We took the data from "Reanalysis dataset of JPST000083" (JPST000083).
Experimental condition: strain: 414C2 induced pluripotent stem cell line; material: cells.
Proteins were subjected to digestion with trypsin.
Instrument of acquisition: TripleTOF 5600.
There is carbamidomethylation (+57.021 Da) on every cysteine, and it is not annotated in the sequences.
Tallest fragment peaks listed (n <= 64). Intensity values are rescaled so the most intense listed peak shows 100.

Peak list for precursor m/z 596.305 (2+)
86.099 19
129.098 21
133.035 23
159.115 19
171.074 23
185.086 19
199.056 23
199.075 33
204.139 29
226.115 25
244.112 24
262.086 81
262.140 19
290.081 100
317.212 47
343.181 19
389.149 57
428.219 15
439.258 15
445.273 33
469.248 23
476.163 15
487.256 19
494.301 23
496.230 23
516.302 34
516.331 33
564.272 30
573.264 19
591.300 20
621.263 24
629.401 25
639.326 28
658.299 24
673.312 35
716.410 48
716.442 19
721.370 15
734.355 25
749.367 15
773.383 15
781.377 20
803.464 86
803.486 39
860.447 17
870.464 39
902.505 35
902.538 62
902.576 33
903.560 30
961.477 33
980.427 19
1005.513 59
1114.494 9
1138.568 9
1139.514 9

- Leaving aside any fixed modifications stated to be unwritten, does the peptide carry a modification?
  No, none to report.

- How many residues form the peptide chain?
  Peptide length = 12 residues.

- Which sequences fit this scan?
  CEVSSLAGALGK
How sure: near certain, 99%

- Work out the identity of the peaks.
  86.099 (imm(L/I)), 262.086 (a2), 290.081 (b2), 317.212 (y3), 389.149 (b3), 445.273 (y5), 629.401 (y7), 658.299 (b6-H2O), 716.442 (y8), 803.464 (y9), 902.538 (y10)

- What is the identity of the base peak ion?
  m/z 290.081 is identified as b2, representing the first 2 residues (CE), charge 1+.

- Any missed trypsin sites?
  Zero.